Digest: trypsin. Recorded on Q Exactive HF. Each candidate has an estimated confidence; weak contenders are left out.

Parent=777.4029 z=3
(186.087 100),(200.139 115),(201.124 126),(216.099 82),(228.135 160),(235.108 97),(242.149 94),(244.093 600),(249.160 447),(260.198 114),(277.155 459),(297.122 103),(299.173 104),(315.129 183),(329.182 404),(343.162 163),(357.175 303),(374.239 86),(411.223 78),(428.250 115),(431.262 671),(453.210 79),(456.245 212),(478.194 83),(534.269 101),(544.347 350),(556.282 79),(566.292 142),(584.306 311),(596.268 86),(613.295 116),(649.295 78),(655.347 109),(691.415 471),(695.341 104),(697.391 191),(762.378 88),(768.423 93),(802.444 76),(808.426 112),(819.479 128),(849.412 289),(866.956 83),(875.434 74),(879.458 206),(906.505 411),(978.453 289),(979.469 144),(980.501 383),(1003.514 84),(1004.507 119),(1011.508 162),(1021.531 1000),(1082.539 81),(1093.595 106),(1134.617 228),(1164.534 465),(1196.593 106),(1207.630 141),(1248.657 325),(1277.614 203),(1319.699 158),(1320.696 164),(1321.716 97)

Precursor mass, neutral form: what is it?
The m/z less the proton mass (1.00728), all multiplied by 3, is 2329.187 Da.

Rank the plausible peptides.
1. AGDIVGAIANEANIDSQFIGNIK (prob. 99%)

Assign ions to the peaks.
internal AN = 186.087, internal NI-CO = 200.139, a3 = 216.099, internal NI = 228.135, internal GAI = 242.149, b3 = 244.093, y2 = 260.198, internal ANE-H2O = 297.122, internal IAN = 299.173, internal ANE = 315.129, a4 = 329.182, internal NID = 343.162, b4 = 357.175, y3 = 374.239, a5 = 428.250, y4 = 431.262, b5 = 456.245, internal DSQF = 478.194, y5 = 544.347, b7-H2O = 566.292, b7 = 584.306, y6 = 691.415, b8 = 697.391, b9 = 768.423, y7-NH3 = 802.444, y7 = 819.479, y8 = 906.505, y9-H2O = 1003.514, y9-NH3 = 1004.507, b11 = 1011.508, y9 = 1021.531, b12 = 1082.539, y10 = 1134.617, b13 = 1196.593, y11 = 1248.657, y12 = 1319.699, y12 isotope = 1320.696